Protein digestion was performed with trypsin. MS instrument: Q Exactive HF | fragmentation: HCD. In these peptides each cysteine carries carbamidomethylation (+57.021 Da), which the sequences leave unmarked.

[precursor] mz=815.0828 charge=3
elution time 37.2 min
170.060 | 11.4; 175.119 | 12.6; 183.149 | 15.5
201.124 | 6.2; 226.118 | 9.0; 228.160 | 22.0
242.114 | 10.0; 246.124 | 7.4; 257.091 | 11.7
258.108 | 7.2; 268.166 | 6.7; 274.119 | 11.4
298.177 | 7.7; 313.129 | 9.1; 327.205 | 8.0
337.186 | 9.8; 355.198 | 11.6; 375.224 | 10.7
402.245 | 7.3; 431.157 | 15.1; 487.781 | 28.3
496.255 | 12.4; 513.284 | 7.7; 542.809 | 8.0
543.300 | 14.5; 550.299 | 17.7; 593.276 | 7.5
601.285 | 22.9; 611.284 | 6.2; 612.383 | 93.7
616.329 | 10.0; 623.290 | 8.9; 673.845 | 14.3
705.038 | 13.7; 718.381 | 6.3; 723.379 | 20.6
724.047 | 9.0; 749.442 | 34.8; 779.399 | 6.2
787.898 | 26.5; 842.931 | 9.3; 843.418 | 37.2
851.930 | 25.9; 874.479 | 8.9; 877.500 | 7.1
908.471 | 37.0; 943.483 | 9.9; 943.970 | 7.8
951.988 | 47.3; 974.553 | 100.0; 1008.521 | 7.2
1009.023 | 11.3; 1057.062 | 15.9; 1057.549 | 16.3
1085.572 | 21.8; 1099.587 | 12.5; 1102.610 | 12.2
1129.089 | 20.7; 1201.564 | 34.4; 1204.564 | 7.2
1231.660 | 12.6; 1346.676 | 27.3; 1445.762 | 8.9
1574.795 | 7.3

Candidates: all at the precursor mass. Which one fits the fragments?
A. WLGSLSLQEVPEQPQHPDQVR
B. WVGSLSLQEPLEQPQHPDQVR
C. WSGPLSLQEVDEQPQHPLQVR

Option: C; peptide: WSGPLSLQEVDEQPQHPLQVR.

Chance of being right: 0.99
Identified fragments: 175.119 (y(1) +R), 402.245 (y(3) +QV), 612.383 (y(5) +PL), 749.442 (y(6) +H), 375.224 (y(6)++), 877.500 (y(7) +Q), 974.553 (y(8) +P), 487.781 (y(8)++), 1102.610 (y(9) +Q), 1231.660 (y(10) +E), 616.329 (y(10)++), 1346.676 (y(11) +D), 673.845 (y(11)++), 1445.762 (y(12) +V), 723.379 (y(12)++), 1574.795 (y(13) +E), 787.898 (y(13)++), 851.930 (y(14)++ +Q), 908.471 (y(15)++ +L), 951.988 (y(16)++ +S), 1008.521 (y(17)++ +L), 1057.062 (y(18)++ +P), 705.038 (y(18)+++), 1085.572 (y(19)++ +G), 724.047 (y(19)+++), 1129.089 (y(20)++ +S), 274.119 (b(2) +WS), 543.300 (y(9)-NH3++), 842.931 (y(14)-H2O++), 843.418 (y(14)-NH3++), 943.483 (y(16)-NH3++), 313.129 (b(3)-H2O), 246.124 (a(2)), 201.124 (int(LS)), 226.118 (int(QP)), 242.114 (int(SGP)), 258.108 (int(QE)), 268.166 (int(GPL)), 298.177 (int(PLS)), 355.198 (int(SGPL)), 1009.023 (y(17)++ iso1)